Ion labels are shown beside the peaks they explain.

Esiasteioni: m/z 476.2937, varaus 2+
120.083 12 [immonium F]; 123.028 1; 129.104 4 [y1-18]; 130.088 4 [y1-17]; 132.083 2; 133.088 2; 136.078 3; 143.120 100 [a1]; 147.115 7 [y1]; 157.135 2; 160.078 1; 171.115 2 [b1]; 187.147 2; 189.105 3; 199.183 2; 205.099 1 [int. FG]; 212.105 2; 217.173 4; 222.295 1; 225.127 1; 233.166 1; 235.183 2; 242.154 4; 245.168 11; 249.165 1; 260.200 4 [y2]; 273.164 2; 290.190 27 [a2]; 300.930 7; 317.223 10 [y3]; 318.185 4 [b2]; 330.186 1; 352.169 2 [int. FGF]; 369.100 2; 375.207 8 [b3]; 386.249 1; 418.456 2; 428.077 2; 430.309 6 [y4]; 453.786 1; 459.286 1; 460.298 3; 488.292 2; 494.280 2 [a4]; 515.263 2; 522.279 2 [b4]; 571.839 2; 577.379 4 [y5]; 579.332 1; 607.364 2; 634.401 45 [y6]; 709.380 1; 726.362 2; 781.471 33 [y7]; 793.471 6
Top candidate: (cam)-LFGFLGLK
Probability correct: 85%
Not ruled out: nothing close
Calculated monoisotopic mass: 950.5589 Da
Mass error: +14.6 ppm
Share of listed intensity explained: 76%
Source protein: Large ribosomal subunit assembly factor BipA (typA, A0A1D2L7H3)
Residues: 258-265
Species: Brochothrix thermosphacta
Neutral mass: 950.573 Da
Order taken from the database: none

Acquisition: Sample details: material: bacterial cells; medium: meat simulation medium; time: exponential growth phase. Digestion of the proteins employed trypsin. Instrument: Q Exactive HF-X; fragmentation: HCD.